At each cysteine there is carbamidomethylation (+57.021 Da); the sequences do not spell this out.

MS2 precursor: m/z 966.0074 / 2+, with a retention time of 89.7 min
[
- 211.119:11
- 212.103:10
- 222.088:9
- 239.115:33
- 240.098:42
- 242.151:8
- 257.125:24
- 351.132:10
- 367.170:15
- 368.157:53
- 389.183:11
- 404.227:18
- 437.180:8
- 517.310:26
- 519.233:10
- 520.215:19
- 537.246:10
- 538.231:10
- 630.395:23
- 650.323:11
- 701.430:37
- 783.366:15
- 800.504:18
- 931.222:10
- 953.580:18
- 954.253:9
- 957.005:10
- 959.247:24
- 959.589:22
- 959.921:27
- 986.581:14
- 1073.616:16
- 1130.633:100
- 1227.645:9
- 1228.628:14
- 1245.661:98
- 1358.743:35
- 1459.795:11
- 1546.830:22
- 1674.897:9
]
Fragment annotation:
- y3 +QTR, 404.23
- y4 +L, 517.31
- y5 +L, 630.40
- y6 +A, 701.43
- y7 +V, 800.50
- y8 +W, 986.58
- y9 +S, 1073.62
- y10 +G, 1130.63
- y11 +N(+0.98), 1245.66
- y12 +L, 1358.74
- y13 +T, 1459.80
- y14 +S, 1546.83
- y15 +Q, 1674.90
- b2 +QQ, 257.13
- y11-18, 1227.65
- y11-17, 1228.63
- b2-18, 239.12
- b2-17, 240.10
- b3-18, 367.17
- b3-17, 368.16
- b7-18, 783.37
- p-18^2, 957.01
- int(LQ), 242.15
Sequences that fit:
1) QQQSTLN(+0.98)GSWVALLQTR | 99%
Modifications: deamidation on N7
Mass error: +4.9 ppm
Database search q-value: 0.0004
Measured neutral mass: 1930.000 Da

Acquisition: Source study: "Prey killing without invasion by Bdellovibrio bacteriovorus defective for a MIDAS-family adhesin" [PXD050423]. Proteomics of empty E. coli prey bdelloplasts left after predation by a Bdellovibrio bacteriovorus mutant lacking the MIDAS adhesin gene bd0875. The aim was to show that predator proteins secreted during failed invasion remain in the dead prey. A single enriched sample was analysed. Sample conditions: organism: Escherichia coli prey with Bdellovibrio bacteriovorus predator; strain: B. bacteriovorus HD100 Δbd0875 on E. coli S17-1; material: empty bdelloplasts enriched by Percoll gradient; genotype: predator deletion of bd0875 (MIDAS adhesin). Protease for the digest: trypsin. The mass spectrometer used was Q Exactive, with HCD as the fragmentation method.